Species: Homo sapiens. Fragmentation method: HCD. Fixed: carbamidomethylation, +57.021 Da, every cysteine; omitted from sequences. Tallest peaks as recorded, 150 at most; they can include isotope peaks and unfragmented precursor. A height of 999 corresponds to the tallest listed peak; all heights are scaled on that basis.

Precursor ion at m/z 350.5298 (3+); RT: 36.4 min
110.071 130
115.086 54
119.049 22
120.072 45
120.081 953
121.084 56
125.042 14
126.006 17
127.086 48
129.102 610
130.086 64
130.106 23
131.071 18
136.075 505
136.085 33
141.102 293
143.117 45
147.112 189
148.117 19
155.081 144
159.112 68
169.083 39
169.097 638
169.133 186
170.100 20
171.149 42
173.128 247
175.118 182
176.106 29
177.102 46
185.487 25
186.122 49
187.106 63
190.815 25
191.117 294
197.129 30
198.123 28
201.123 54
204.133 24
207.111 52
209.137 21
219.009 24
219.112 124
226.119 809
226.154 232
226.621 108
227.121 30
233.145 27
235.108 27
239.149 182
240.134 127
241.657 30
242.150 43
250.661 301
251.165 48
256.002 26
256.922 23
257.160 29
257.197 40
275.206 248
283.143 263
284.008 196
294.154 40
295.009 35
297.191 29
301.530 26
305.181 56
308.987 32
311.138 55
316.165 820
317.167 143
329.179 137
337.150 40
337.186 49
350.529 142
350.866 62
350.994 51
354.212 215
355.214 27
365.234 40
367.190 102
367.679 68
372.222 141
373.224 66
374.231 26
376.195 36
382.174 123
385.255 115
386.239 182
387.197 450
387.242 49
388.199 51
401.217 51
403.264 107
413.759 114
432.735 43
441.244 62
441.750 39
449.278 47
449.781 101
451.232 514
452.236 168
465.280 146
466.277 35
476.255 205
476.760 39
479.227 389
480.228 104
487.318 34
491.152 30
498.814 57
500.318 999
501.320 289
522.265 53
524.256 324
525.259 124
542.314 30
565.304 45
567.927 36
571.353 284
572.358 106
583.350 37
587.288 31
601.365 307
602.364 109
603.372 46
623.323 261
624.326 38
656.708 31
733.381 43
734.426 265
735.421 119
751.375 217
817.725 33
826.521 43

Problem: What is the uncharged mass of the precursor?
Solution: By the relation M = (m/z − 1.00728) × 3, M is 1048.568 Da.

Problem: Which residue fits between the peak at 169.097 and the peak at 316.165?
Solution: The separation is 147.068, consistent with phenylalanine (F) at residue mass 147.068.

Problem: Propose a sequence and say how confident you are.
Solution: PAFYAPQKK [confident, 99%]

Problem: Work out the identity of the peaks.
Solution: 120.08 F immonium, 121.08 F immonium M+1, 129.10 y1-H2O, 130.09 y1-NH3, 130.11 y1-H2O M+1, 136.08 Y immonium, 141.10 a2, 147.11 y1, 148.12 y1 M+1, 169.10 b2, 170.10 b2 M+1, 191.12 internal AF-CO, 198.12 internal PQ-CO, 207.11 internal YA-CO, 219.11 internal AF, 226.12 internal PQ, 227.12 internal PQ M+1, 235.11 internal YA, 242.15 y4-NH3^2, 250.66 y4^2, 251.17 y4^2 M+1, 257.16 internal QK, 257.20 y2-H2O, 275.21 y2, 283.14 internal FY-CO, 311.14 internal FY, 316.17 b3, 317.17 b3 M+1, 350.53 precursor^3, 350.87 precursor^3 M+1, 354.21 internal PQK, 355.21 internal PQK M+1, 382.17 internal AFY, 385.26 y3-H2O, 386.24 y3-NH3, 387.24 y3-NH3 M+1, 403.26 y3, 432.74 y7-NH3^2, 441.24 y7^2, 441.75 y7^2 M+1, 451.23 a4, 452.24 a4 M+1, 479.23 b4, 480.23 b4 M+1, 500.32 y4, 501.32 y4 M+1, 571.35 y5, 572.36 y5 M+1

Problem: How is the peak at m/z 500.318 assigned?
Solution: That's y4 at m/z 500.318, in other words the last 4 residues (PQKK), charge 1+.